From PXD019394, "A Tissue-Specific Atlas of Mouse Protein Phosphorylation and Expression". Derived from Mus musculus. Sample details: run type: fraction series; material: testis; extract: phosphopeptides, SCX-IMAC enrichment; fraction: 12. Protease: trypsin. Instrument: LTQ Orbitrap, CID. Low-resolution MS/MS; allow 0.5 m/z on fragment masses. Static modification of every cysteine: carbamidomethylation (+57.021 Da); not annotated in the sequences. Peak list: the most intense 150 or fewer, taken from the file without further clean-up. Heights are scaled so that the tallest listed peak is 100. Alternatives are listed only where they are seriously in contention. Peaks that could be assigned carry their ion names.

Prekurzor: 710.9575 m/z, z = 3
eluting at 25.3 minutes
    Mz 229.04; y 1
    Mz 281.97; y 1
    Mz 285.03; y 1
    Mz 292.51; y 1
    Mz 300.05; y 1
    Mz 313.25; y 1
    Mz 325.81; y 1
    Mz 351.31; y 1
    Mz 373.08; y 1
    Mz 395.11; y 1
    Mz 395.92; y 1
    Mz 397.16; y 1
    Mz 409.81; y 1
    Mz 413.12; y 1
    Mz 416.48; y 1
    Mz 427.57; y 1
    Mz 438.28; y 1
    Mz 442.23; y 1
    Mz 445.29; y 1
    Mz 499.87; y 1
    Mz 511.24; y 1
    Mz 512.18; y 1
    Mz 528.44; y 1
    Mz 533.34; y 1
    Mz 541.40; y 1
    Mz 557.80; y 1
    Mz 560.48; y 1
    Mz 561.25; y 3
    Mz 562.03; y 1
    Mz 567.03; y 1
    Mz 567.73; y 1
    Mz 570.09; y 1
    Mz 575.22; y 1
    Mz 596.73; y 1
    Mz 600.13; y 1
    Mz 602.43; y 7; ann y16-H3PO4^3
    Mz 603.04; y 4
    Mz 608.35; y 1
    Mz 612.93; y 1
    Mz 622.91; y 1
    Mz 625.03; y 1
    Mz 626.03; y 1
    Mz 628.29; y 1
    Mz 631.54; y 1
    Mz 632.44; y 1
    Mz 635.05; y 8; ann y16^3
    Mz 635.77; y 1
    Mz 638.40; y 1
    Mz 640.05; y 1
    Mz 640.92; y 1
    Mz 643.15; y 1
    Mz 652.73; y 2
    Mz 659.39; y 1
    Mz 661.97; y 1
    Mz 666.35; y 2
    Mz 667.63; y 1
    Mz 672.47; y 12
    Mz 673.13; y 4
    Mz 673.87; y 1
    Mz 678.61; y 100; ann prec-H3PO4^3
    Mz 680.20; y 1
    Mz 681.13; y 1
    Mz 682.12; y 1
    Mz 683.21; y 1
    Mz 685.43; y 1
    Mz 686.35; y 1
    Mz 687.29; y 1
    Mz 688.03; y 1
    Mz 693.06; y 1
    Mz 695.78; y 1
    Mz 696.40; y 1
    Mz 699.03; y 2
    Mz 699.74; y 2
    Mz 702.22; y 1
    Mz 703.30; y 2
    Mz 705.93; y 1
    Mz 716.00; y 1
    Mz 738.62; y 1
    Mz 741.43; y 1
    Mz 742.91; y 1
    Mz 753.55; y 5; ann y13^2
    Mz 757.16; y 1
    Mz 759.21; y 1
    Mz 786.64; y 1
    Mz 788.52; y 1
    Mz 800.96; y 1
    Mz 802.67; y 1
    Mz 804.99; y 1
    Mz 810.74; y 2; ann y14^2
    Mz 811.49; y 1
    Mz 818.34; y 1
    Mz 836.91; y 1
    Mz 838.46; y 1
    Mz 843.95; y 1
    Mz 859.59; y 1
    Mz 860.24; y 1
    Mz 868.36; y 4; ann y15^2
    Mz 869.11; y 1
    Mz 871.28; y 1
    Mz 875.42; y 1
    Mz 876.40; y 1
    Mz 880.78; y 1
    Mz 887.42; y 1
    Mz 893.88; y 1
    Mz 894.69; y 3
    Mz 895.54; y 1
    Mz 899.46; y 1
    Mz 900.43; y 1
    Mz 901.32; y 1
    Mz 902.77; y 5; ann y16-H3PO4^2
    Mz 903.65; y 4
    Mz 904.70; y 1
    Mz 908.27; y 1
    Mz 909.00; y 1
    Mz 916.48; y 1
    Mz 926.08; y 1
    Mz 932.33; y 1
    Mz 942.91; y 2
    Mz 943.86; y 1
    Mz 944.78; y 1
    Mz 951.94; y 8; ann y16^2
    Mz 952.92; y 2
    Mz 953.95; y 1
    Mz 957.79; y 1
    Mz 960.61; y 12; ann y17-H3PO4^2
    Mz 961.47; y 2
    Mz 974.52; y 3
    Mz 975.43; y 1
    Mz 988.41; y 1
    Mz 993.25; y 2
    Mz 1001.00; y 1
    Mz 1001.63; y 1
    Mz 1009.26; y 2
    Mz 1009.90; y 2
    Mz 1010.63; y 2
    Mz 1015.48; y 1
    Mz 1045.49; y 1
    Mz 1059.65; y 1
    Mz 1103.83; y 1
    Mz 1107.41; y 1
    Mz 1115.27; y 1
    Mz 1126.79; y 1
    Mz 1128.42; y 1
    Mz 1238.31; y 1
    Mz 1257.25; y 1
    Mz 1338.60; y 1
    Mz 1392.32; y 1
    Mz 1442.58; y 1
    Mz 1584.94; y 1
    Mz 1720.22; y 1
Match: IDS(ph)DDDEEKEGDEEKVAK
Confidence: very strong
Could also be: none found
Chemical formula: C82H132N21O43P
Calculated monoisotopic mass: 2129.8525 Da
Matched intensity: 56%
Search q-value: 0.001
From protein: Protein IWS1 homolog (Iws1, Q8C1D8)
Location: 319-336
Order not fixed by the main ion series: I1-D2, D6-K18